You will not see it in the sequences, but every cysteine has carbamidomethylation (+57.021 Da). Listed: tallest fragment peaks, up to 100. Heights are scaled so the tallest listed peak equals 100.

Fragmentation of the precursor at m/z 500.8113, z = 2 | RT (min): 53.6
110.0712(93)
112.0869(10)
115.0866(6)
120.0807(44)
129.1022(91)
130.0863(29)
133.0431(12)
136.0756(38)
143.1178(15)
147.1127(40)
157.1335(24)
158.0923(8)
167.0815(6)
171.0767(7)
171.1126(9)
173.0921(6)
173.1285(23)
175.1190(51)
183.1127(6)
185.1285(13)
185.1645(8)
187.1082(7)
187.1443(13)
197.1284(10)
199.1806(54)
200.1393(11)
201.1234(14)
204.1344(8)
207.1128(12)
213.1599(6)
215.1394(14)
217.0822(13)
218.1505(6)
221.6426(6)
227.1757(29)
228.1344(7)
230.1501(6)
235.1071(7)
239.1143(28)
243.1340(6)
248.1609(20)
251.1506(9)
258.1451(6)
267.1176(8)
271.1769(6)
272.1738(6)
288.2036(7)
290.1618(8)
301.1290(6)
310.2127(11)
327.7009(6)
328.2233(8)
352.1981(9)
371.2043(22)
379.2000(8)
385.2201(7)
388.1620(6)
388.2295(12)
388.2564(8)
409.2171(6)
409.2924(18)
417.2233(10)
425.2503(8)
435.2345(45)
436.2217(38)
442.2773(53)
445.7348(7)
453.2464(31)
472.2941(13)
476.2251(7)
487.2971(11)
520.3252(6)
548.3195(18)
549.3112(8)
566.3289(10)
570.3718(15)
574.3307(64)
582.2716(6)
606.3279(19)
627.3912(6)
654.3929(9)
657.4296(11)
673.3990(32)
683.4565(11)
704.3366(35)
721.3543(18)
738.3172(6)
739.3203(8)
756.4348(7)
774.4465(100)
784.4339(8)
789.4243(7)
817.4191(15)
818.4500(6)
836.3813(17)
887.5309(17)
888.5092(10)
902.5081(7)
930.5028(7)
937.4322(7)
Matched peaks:
175.12	y1
388.23	y4
487.30	y5
574.33	y6
673.40	y7
774.45	y8
887.53	y9
227.18	b2
328.22	b3
158.09	y1-NH3
371.20	y4-NH3
756.43	y8-H2O
310.21	b3-H2O
199.18	a2
258.15	SVA internal
112.09	Imm-R-NH3
What it could be: {"ILTVSVAAAR": "99%"}
Molecular formula: C44H81N13O13
Intensity explained: 26%
Cleavages seen: 7 of 9
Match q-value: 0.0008
From protein: Malonyl CoA-acyl carrier protein transacylase (fabD, A0A857DMF9)
Location: 67-76
Protein's organism: Dehalobacter restrictus
Termini: one end was not made by the enzyme
Order not shown by the fragments: none

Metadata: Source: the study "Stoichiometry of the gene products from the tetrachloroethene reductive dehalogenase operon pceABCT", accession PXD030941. The material is from Dehalobacter restrictus. Peptides were generated by digestion with trypsin. Spectra were acquired by HCD fragmentation; the instrument was Orbitrap Exploris 480.